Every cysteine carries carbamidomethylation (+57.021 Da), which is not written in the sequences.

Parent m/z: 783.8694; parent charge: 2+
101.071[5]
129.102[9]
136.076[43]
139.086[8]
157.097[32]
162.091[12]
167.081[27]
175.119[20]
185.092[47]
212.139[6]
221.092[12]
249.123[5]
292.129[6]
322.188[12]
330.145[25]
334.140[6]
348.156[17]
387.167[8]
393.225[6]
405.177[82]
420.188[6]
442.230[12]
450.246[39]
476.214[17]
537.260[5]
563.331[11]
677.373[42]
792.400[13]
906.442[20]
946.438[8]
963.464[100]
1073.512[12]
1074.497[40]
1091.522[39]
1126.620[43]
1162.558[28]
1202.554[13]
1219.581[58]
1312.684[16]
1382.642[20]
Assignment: (+26)-ASYGAQGNDNIGAFR
Probability correct: 0.85
Next best: none found
Mods: an acetaldehyde adduct on the N-terminus
Precursor error: +1.3 ppm
Backbone bonds with an ion: 13 of 14
Stretches of unproven order: A1-S2
Fragment annotation: 963.464 (y9), 405.177 (b4), 1219.581 (y12), 185.092 (b2), 136.076 (Y immonium), 677.373 (y6), 1074.497 (y10-NH3), 1091.522 (y10), 450.246 (y4), 157.097 (a2), 1162.558 (y11), 167.081 (b2-H2O), 330.145 (b3-H2O), 175.119 (y1), 906.442 (y8), 1382.642 (y13), 348.156 (b3), 476.214 (b5), 792.400 (y7), 1202.554 (y12-NH3), 322.188 (y2), 221.092 (internal YG), 1073.512 (y10-H2O), 563.331 (y5), 387.167 (b4-H2O), 946.438 (y9-NH3), 292.129 (internal YGA), 393.225 (y3), 420.188 (internal YGAQ), 537.260 (y10-H2O²⁺), 101.071 (Q immonium)

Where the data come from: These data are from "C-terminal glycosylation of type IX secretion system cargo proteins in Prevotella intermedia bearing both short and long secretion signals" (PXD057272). The sample was taken from Prevotella intermedia ATCC 25611 = DSM 20706. Anaerobic culture 24 h; membrane, vesicle and culture fluid fractions; partial TFMS deglycosylation; SDS-PAGE into 12 gel segments, in-gel trypsin digestion; nanoLC-MS/MS on Orbitrap Fusion Lumos with FAIMS (-25/-45 V), HCD and targeted CID. Proteolysis: trypsin. The instrument in this experiment was Orbitrap Fusion Lumos.